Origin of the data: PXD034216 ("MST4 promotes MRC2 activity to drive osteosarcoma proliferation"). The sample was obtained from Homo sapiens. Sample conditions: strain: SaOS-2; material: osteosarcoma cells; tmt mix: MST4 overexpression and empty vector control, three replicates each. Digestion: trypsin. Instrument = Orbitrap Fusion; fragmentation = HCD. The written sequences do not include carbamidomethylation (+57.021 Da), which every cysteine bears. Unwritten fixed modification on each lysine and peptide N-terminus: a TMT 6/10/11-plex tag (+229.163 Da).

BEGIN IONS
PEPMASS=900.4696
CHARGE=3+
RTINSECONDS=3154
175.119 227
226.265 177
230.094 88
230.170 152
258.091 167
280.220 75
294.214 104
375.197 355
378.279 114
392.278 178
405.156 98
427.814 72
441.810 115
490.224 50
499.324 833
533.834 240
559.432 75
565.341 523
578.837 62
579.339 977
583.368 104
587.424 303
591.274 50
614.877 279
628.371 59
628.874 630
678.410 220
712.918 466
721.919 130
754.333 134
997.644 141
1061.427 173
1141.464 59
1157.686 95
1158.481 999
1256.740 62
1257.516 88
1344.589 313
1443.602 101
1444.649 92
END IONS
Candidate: KPVVDCVVSVPCFYTDAER, 99%
Mods: only the fixed ones
Formula: C114[13C]8H193N27[15N]2O35S2
Calculated mass: 2698.3864 Da
Error: +0.2 ppm
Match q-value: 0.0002
Species: Homo sapiens
Observed mass: 2698.387 Da
Ion assignments:
* 175.119 = y1
* 230.094 = int PC-CO
* 230.170 = cleaved tag
* 258.091 = int PC
* 294.214 = b1^2
* 375.197 = y3
* 392.278 = b3^2
* 405.156 = int PCF
* 441.810 = b4^2
* 490.224 = y4
* 499.324 = b5^2
* 559.432 = a1
* 579.339 = b6^2
* 587.424 = b1
* 591.274 = y5
* 628.874 = b7^2
* 678.410 = b8^2
* 712.918 = b9-H2O^2
* 721.919 = b9^2
* 754.333 = y6
* 997.644 = b5
* 1061.427 = y8
* 1141.464 = y9-NH3
* 1157.686 = b6
* 1158.481 = y9
* 1256.740 = b7
* 1344.589 = y11